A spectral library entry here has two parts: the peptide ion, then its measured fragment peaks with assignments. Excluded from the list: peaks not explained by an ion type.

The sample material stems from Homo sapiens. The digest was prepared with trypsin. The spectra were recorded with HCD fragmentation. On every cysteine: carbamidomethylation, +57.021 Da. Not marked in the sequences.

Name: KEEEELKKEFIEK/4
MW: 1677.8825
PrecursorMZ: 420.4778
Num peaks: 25
102.055 473 imm E
120.080 361 imm F
129.102 999 y(1)-H2O
130.086 296 y(1)-NH3
147.113 558 y(1)
240.133 117 b(2)-H2O
241.120 91 b(2)-NH3
258.145 386 b(2)
276.155 212 y(2)
345.547 84 y(8) 3+
389.247 125 y(3)
416.220 445 p-NH3 4+
416.473 507 p-NH3 4+ iso1
461.271 155 y(7) 2+
468.581 71 b(11) 3+
499.204 94 b(4)-NH3
511.598 314 b(12) 3+
516.223 85 b(4)
517.816 167 y(8) 2+
536.311 75 y(4)
628.252 126 b(5)-NH3
646.856 115 y(10) 2+
665.345 112 y(5)
741.336 150 b(6)-NH3
793.450 96 y(6)
Confidence in the match: 99%

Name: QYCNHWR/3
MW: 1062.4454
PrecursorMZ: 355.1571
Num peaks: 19
249.632 304 y(3) 2+
252.109 67 int. NH
274.120 124 b(2)-H2O
275.103 54 b(2)-NH3
298.140 184 y(4)-NH3 2+
306.653 164 y(4) 2+
344.173 107 y(2)-NH3
349.152 450 p-H2O 3+
361.198 999 y(2)
378.156 577 y(5)-NH3 2+
386.669 484 y(5) 2+
434.149 59 b(3)-H2O
468.202 144 y(6) 2+
498.258 395 y(3)
548.195 124 b(4)-H2O
595.274 110 y(4)-NH3
612.300 221 y(4)
755.302 80 y(5)-NH3
772.327 134 y(5)
Confidence in the match: 99%

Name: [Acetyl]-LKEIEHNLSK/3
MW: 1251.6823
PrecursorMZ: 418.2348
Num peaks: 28
102.055 130 imm E
110.071 385 imm H
128.107 306 a(1)
129.102 999 y(1)-H2O
130.086 372 y(1)-NH3
147.113 437 y(1)
215.139 263 int. EI-CO
216.134 60 y(2)-H2O
228.135 65 int. NL
234.145 369 y(2)
243.133 117 int. EI
252.111 67 int. HN
266.187 114 b(2)-H2O
267.171 81 b(2)-NH3
284.201 58 b(2)
299.668 138 y(5) 2+
355.185 103 y(6)-H2O 2+
381.155 65 int. EHN
412.230 122 p-H2O 3+
445.226 67 b(7)-NH3 2+
453.739 167 b(7) 2+
461.271 194 y(4)
476.248 447 y(8)-H2O 2+
485.253 219 y(8) 2+
598.329 238 y(5)
727.371 232 y(6)
840.458 154 y(7)
969.507 82 y(8)
Confidence in the match: 99%